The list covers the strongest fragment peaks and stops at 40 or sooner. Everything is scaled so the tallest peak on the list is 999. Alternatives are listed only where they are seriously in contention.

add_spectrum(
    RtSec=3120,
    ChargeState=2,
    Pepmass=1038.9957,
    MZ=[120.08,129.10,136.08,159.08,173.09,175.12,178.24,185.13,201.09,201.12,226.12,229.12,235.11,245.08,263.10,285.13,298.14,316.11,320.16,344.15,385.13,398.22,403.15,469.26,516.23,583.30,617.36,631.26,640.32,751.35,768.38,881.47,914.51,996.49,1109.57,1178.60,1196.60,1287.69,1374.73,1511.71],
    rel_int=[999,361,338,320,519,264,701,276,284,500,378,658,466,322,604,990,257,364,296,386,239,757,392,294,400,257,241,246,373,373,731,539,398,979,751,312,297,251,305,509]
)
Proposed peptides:
#1 FHIANGQLDLSAEDIDFAT: 0.99
PTMs: none
Calculated monoisotopic mass: 2075.9800 Da
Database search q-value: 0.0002
Source protein: Beta sliding clamp (dnaN, A0A2D3N9J5)
Species: Prevotella intermedia
Observed mass: 2075.977 Da
Explained peaks: b2 285.13; b3 398.22; b4 469.26; b5 583.30; b6 640.32; b7 768.38; b8 881.47; b9 996.49; b10 1109.57; b11 1196.60; b14 1511.71; y2-H2O 173.09; y3-H2O 320.16; b7-NH3 751.35; b11-H2O 1178.60; int SA 159.08; int IA 185.13; int AE 201.09; int LS 201.12; int LD 229.12; int DF-CO 235.11; int ED 245.08; int DF 263.10; int AED 316.11; int DID 344.15; int SAED 403.15; immonium F 120.08

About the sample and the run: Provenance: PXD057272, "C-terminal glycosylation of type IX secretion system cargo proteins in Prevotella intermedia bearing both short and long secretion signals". Origin (species): Prevotella intermedia ATCC 25611 = DSM 20706. Conditions of this sample: strain: ATCC 25611; medium: brain-heart infusion and tryptic soy broth with hemin, vitamin K and cysteine; time: 24 h growth. Proteolysis was carried out with trypsin. Instrument for these spectra: Orbitrap Fusion Lumos.